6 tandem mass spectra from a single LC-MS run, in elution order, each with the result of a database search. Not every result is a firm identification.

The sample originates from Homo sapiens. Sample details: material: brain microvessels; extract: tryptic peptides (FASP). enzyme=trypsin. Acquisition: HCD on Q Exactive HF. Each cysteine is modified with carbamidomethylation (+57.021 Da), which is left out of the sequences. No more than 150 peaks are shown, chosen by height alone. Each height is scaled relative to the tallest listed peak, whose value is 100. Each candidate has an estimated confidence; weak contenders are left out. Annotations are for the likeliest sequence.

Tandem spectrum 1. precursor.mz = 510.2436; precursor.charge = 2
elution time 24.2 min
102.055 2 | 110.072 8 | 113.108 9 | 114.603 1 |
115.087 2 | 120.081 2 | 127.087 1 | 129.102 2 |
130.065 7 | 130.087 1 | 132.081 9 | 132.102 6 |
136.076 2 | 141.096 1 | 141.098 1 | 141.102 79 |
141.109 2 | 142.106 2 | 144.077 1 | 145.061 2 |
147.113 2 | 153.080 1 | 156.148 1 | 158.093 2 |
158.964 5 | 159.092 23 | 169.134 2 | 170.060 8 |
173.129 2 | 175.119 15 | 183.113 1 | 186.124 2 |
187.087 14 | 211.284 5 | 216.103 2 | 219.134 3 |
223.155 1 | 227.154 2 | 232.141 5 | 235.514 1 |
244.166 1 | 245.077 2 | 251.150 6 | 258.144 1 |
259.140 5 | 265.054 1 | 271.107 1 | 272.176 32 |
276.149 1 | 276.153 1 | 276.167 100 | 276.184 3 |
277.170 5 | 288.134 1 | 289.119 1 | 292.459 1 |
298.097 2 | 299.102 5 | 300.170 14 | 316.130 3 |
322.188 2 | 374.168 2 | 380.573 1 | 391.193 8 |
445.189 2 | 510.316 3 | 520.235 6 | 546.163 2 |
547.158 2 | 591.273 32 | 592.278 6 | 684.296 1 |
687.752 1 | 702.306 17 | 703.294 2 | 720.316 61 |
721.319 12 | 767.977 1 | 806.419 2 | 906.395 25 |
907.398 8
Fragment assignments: {"102.055": "Imm-E", "158.093": "y1-NH3", "159.092": "Imm-W", "175.119": "y1", "245.077": "internal-ED", "259.140": "y2-NH3", "272.176": "a2", "276.167": "y2", "277.170": "y2 13C", "288.134": "internal-WE-CO", "300.170": "b2", "316.130": "internal-WE", "374.168": "y3-NH3", "391.193": "y3", "445.189": "y7-NH3++", "520.235": "y4", "591.273": "y5", "592.278": "y5 13C", "702.306": "y6-H2O", "703.294": "y6-NH3", "720.316": "y6", "721.319": "y6 13C", "906.395": "y7", "907.398": "y7 13C"}
Top hit: IWEAEDTR [99%]
PTMs: none | Formula: C44H66N12O16 | Calculated mass: 1018.4720 Da | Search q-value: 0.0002 | From protein: Laminin subunit beta-2 (LAMB2, P55268) | Residues the ladder does not order: none

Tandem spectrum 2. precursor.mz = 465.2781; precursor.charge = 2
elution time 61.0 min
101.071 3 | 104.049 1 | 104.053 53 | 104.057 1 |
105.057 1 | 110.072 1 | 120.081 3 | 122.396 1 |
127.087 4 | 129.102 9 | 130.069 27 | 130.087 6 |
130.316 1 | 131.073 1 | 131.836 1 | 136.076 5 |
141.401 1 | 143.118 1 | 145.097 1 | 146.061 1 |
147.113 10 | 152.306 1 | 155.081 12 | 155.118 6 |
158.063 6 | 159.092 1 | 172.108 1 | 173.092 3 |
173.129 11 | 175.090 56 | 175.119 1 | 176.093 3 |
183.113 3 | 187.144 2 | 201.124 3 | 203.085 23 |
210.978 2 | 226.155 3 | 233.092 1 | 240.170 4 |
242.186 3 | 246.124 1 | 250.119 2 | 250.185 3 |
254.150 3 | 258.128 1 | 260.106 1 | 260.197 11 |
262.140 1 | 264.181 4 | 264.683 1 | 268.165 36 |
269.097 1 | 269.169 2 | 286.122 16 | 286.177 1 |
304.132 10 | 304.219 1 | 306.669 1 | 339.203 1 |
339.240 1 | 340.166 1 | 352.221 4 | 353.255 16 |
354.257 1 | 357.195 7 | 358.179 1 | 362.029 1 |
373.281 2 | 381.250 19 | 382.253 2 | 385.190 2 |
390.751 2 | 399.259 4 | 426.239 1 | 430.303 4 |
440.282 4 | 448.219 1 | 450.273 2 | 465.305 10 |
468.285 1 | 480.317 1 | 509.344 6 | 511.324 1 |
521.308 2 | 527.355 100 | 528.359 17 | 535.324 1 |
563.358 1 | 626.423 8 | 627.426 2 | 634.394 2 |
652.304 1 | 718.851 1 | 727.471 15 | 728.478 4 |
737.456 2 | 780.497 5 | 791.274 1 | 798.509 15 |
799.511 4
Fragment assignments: {"104.053": "Imm-M", "105.057": "Imm-M 13C", "127.087": "internal-PG-CO", "129.102": "y1-H2O", "130.087": "y1-NH3", "145.097": "internal-AT-CO", "147.113": "y1", "155.081": "internal-PG", "173.092": "internal-AT", "173.129": "internal-TV-CO", "175.090": "a2", "176.093": "a2 13C", "183.113": "internal-TV-H2O", "201.124": "internal-TV", "203.085": "b2", "242.186": "y2-H2O", "254.150": "internal-VPG", "260.197": "y2", "264.181": "y5++", "264.683": "y5++ 13C", "268.165": "internal-PGL", "269.169": "internal-PGL 13C", "286.122": "b3-H2O", "304.132": "b3", "373.281": "y3", "381.250": "internal-PGLL", "382.253": "internal-PGLL 13C", "385.190": "b4-H2O", "390.751": "y8-H2O++", "430.303": "y4", "527.355": "y5", "528.359": "y5 13C", "626.423": "y6", "627.426": "y6 13C", "727.471": "y7", "728.478": "y7 13C", "780.497": "y8-H2O", "798.509": "y8", "799.511": "y8 13C"}
Top hit: MATVPGLLK [99%]
PTMs: none | Formula: C42H76N10O11S | Calculated mass: 928.5416 Da | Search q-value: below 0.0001 | From protein: Myeloid-associated differentiation marker (MYADM, Q96S97) | Residues the ladder does not order: none

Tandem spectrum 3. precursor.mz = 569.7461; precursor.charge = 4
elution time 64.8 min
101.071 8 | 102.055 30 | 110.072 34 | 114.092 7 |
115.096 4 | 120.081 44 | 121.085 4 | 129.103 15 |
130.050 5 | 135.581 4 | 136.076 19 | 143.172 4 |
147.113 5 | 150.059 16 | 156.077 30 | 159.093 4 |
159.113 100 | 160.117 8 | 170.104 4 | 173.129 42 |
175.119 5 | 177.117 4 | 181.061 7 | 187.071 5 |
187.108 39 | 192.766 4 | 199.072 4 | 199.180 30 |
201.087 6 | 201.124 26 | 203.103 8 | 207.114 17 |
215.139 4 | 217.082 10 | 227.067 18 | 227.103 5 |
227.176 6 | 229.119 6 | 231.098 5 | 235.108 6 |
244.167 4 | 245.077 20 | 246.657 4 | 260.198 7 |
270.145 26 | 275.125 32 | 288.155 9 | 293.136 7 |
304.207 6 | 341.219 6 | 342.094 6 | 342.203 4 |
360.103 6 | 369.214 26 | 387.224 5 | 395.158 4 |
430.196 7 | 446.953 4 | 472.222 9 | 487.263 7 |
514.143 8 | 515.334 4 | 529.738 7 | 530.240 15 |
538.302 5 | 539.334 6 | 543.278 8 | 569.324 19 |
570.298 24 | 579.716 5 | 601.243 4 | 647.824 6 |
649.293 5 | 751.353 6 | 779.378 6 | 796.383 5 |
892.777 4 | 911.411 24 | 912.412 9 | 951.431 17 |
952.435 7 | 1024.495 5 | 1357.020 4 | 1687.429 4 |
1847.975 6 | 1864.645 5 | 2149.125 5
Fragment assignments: {"102.055": "Imm-E", "110.072": "Imm-H", "156.077": "y1", "159.113": "a2", "160.117": "a2 13C", "187.108": "b2", "270.145": "b3-H2O", "275.125": "y2-H2O", "288.155": "b3", "293.136": "y2", "342.094": "internal-EDD-H2O", "342.203": "internal-DLL", "360.103": "internal-EDD", "369.214": "b4-H2O", "387.224": "b4", "430.196": "y3", "472.222": "y8++", "529.738": "y9++", "543.278": "y4"}
Top hit: SVTVVEDDEDEDGDDLLHHH [90%]
PTMs: none | Formula: C93H138N26O41 | Calculated mass: 2274.9513 Da | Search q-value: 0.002 | From protein: Prelamin-A/C (LMNA, P02545) | Residues the ladder does not order: S1-V2, V5-E11, G13-L16

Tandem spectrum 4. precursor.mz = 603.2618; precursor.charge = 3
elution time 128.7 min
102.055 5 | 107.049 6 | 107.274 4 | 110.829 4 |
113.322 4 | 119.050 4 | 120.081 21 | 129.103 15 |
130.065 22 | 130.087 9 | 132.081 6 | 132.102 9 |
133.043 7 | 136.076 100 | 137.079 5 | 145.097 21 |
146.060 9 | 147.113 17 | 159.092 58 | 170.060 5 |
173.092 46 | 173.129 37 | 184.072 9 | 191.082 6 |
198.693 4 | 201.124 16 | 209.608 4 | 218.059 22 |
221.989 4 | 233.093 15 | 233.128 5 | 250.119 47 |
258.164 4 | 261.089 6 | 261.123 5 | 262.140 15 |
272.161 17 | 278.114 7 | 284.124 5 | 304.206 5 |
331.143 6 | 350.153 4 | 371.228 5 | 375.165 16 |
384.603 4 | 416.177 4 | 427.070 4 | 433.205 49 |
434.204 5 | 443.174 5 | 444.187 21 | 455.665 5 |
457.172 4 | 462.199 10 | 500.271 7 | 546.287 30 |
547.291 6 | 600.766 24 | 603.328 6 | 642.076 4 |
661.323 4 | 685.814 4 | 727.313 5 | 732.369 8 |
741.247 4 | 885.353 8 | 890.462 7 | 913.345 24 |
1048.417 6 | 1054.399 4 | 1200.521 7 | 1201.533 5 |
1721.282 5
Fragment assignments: {"129.103": "y1-H2O", "130.087": "y1-NH3", "133.043": "Imm-C(cam)", "136.076": "Imm-Y", "137.079": "Imm-Y 13C", "147.113": "y1", "159.092": "Imm-W", "218.059": "internal-CG", "250.119": "a2", "261.089": "b2-NH3", "262.140": "y2", "278.114": "b2", "331.143": "internal-CGL", "416.177": "y4-NH3", "433.205": "y4", "434.204": "y4 13C", "546.287": "y5", "547.291": "y5 13C", "600.766": "y10++", "685.814": "y12++", "732.369": "y6", "885.353": "a8", "913.345": "b8", "1200.521": "y10", "1201.533": "y10 13C"}
Top hit: NYCGLPGEYWLGNDK and a sodium ion in place of a proton (+21.982 Da), position not fixed by the fragments [90%]
From protein: Fibrinogen beta chain (FGB, P02675)

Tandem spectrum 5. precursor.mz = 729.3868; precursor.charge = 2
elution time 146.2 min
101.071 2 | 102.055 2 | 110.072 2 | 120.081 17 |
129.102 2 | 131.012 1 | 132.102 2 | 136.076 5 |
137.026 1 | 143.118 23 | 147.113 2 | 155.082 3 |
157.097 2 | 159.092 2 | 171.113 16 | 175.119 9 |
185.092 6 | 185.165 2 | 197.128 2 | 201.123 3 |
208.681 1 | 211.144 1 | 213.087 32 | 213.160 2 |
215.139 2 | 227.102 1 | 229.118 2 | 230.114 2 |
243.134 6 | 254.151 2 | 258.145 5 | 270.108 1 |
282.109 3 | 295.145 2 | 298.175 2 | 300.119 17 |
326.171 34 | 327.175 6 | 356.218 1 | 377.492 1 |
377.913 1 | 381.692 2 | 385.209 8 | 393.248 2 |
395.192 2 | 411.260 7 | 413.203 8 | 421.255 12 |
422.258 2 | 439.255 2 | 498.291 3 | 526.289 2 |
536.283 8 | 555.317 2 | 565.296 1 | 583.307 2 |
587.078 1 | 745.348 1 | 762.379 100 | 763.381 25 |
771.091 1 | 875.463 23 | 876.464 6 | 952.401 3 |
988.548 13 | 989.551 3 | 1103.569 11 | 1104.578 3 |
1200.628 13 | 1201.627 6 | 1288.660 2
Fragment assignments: {"102.055": "Imm-E", "120.081": "Imm-F", "143.118": "a2", "157.097": "internal-SP-CO", "171.113": "b2", "175.119": "y1", "185.092": "internal-SP", "201.123": "internal-IS", "211.144": "internal-LP", "213.087": "internal-PD", "227.102": "internal-PE", "229.118": "internal-DL", "258.145": "b3", "282.109": "internal-SPD-H2O", "298.175": "internal-ISP", "300.119": "internal-SPD", "326.171": "internal-PDL", "327.175": "internal-PDL 13C", "381.692": "y6++", "413.203": "internal-ISPD", "421.255": "y3", "422.258": "y3 13C", "439.255": "internal-PDLL", "536.283": "y4", "555.317": "a6", "565.296": "b6-H2O", "583.307": "b6", "745.348": "y6-NH3", "762.379": "y6", "763.381": "y6 13C", "875.463": "y7", "876.464": "y7 13C", "988.548": "y8", "989.551": "y8 13C", "1103.569": "y9", "1104.578": "y9 13C", "1200.628": "y10", "1201.627": "y10 13C"}
Top hit: GISPDLLPEDFVR [99%]
PTMs: none | Formula: C66H104N16O21 | Calculated mass: 1456.7562 Da | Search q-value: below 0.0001 | From protein: SUMO-activating enzyme subunit 1 (SAE1, Q9UBE0) | Residues the ladder does not order: G1-I2, P8-E9, F11-V12

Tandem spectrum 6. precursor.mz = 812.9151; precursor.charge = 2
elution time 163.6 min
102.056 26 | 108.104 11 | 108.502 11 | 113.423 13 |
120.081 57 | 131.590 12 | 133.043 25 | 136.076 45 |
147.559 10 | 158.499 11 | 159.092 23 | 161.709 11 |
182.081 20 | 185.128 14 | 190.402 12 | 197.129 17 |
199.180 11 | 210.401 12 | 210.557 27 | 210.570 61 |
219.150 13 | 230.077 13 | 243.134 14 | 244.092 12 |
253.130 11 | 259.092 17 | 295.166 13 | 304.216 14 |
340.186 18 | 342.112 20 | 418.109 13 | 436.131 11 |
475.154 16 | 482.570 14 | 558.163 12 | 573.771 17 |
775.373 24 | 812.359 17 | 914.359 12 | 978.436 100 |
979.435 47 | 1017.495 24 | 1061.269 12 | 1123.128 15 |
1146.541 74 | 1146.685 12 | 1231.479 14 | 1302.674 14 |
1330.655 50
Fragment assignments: {"102.056": "Imm-E", "120.081": "Imm-F", "136.076": "Imm-Y", "182.081": "y1", "295.166": "y2", "573.771": "b9++", "775.373": "b6", "1017.495": "b8", "1146.541": "b9", "1302.674": "a11", "1330.655": "b11"}
Top hit: FRLENDLEELALY [80%]